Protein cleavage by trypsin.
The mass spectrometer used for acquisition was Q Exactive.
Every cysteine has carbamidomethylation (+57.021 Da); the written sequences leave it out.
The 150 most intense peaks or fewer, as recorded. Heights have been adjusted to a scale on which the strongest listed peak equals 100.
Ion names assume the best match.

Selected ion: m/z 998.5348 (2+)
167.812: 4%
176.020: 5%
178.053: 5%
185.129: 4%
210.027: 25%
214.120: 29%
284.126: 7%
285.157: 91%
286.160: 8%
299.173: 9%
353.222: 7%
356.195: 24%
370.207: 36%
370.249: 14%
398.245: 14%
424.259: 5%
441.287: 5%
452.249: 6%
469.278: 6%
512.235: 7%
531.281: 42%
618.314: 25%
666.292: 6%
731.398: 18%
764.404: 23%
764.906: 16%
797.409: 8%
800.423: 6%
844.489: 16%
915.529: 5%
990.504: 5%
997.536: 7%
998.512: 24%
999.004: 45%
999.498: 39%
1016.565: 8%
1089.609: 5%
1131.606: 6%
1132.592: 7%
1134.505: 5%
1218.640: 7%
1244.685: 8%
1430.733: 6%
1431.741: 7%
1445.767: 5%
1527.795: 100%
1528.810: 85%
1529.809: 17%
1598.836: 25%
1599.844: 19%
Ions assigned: {"531.281": "y5", "618.314": "y6 +S", "731.398": "y7 +L", "844.489": "y8 +I", "915.529": "y9 +A", "1016.565": "y10 +T", "1131.606": "y11 +D", "1244.685": "y12 +I", "1430.733": "y14 +GE", "1527.795": "y15 +P", "764.404": "y15(2+)", "1598.836": "y16 +A", "214.120": "b2 +VN", "285.157": "b3 +A", "398.245": "b4 +I", "469.278": "b5 +A", "452.249": "b5-NH3", "370.249": "a4", "441.287": "a5", "185.129": "int. AI", "284.126": "int. PGE", "299.173": "int. NAI", "353.222": "int. AIAP", "512.235": "int. PGEID", "286.160": "b3 M+1", "764.906": "y15(2+) M+1", "1431.741": "y14 M+1", "1528.810": "y15 M+1", "1529.809": "y15 M+2", "1599.844": "y16 M+1"}
Match: VNAIAPGEIDTAILSPGTEK
Certainty: almost certain, 99%
Modifications: none
Mass error: +1.3 ppm
Explained intensity: 70%
Bonds covered: 13 of 19